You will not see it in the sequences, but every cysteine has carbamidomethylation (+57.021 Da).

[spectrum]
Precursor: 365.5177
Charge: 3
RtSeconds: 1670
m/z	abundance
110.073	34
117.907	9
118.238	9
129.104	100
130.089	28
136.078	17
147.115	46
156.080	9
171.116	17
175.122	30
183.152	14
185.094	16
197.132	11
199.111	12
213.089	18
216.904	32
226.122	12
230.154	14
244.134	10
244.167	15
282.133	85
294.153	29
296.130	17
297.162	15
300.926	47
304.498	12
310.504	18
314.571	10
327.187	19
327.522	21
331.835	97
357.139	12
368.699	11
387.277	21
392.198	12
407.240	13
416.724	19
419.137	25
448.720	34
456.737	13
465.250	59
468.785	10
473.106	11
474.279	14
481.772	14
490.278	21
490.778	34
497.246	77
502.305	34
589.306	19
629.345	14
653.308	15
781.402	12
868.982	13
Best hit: TPDKDMLM[Oxidation]K, very high
Mods: oxidation on M8; Formula: C45H79N11O16S2; Error: +15.0 ppm; Bond coverage: 7 of 8; Protein match: Putative HTH-type transcriptional regulator AnsR (BTBSAS_10023, A0A1D2KSM2); Residues: 38-46; Precursor neutral mass: 1093.531 Da
Matched peaks:
129.10	y1-H2O+
331.84	y8+++
497.25	y8++
465.25	y8-CH4SO++
147.12	y1+
448.72	y7++
294.15	y2+
130.09	y1-NH3+
589.31	y5-CH4SO+
416.72	y7-CH4SO++
296.13	b3-H2O+
171.12	a2+
653.31	y5+
474.28	y4-CH4SO+
230.15	y2-CH4SO+
407.24	y3+
781.40	y6+
199.11	b2+
392.20	b7-H2O++

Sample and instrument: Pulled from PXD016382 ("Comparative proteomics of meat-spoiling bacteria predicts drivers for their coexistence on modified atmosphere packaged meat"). Recorded for this sample: material: bacterial cells; medium: meat simulation medium; time: exponential growth phase. The peptides come from proteins digested with trypsin. The instrument was Q Exactive HF-X, and the fragmentation method was HCD.